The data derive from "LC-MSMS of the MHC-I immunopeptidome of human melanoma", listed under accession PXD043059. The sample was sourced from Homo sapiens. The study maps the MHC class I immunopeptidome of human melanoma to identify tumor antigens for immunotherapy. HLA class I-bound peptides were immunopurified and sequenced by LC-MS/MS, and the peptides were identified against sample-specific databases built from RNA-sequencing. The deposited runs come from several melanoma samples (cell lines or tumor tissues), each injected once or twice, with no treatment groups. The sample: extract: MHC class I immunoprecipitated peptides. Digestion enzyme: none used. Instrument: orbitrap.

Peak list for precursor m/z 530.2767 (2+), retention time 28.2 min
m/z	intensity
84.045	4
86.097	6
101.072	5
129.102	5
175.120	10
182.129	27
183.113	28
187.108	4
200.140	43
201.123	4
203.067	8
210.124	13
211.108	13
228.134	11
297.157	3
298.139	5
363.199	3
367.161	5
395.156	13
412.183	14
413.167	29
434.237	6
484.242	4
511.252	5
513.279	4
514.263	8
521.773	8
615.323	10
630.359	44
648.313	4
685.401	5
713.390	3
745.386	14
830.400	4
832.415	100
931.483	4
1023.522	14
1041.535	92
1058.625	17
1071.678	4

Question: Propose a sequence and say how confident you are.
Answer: QVSDVPATSR
Match probability: 99%

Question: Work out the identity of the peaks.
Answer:
  175.120 y1
  363.199 y3
  434.237 y4
  630.359 y6
  745.386 y7
  832.415 y8
  931.483 y9
  228.134 b2
  513.279 y5-H2O
  514.263 y5-NH3
  210.124 b2-H2O
  211.108 b2-NH3
  297.157 b3-H2O
  298.139 b3-NH3
  412.183 b4-H2O
  413.167 b4-NH3
  511.252 b5-H2O
  101.072 a1
  200.140 a2
  187.108 int(VS)
  203.067 int(SD)
  84.045 immonium Q-NH3

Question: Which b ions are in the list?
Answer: b2.

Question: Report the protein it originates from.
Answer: Coiled-coil domain-containing protein 22 (CCDC22, O60826), residues 311 to 320.

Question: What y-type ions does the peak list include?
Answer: y1, y3, y4, y6, y7, y8 and y9.